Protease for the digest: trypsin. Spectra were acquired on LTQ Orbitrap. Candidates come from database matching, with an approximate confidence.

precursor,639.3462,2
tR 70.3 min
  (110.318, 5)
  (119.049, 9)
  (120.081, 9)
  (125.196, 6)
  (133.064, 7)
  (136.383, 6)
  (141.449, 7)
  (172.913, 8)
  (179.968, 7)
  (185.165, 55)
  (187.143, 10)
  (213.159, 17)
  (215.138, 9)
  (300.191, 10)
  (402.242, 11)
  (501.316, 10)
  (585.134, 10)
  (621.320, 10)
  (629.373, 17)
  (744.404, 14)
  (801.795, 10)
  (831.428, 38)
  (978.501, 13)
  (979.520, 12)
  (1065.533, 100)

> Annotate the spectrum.
y4 at 402.242 | y5 +V at 501.316 | y6 +Q at 629.373 | y7 +D at 744.404 | y8 +S at 831.428 | y9 +F at 978.501 | y10 +S at 1065.533 | b2 +LV at 213.159 | b3 +S at 300.191 | a2 at 185.165 | imm(F) at 120.081

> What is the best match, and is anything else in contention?
LVSFSDQVGAVR, very strong

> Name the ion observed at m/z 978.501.
m/z 978.501 is labelled y9, which refers to the last 9 residues (FSDQVGAVR), charge 1+.